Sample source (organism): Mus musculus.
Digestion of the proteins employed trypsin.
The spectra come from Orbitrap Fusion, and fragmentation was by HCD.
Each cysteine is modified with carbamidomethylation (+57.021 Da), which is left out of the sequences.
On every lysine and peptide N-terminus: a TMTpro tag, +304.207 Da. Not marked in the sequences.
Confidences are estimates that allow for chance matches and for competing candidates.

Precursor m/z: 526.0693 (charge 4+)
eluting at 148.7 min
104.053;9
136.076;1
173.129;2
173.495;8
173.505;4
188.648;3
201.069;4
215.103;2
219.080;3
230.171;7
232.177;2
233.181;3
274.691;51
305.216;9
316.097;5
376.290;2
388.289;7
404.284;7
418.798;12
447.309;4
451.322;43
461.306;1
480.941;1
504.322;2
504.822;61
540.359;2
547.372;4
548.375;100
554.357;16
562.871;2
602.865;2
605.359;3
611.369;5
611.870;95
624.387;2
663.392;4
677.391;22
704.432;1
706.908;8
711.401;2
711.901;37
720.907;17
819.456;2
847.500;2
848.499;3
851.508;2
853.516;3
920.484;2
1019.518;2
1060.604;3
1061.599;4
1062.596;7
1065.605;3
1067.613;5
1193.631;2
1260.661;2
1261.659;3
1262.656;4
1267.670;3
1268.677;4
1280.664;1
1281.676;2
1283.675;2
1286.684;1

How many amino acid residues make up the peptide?
It contains 11 residues.

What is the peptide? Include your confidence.
VKGDVDMSLPK
Conf.: secure

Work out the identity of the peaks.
[(104.053, "immonium M"), (201.069, "internal MS-H2O"), (215.103, "internal DV"), (219.080, "internal MS"), (274.691, "y2 2+"), (305.216, "intact tag"), (376.290, "a1"), (404.284, "b1"), (418.798, "b2 2+"), (447.309, "b3 2+"), (451.322, "y1"), (504.822, "b4 2+"), (548.375, "y2"), (554.357, "b5 2+"), (602.865, "b6-H2O 2+"), (605.359, "internal KGD"), (611.870, "b6 2+"), (677.391, "b7 2+"), (704.432, "internal KGDV"), (711.901, "b8-H2O 2+"), (720.907, "b8 2+")]

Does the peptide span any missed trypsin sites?
1 missed: after K2.

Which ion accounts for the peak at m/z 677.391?
The signal at m/z 677.391 corresponds to b7 2+, namely the first 7 residues (VKGDVDM), charge 2+.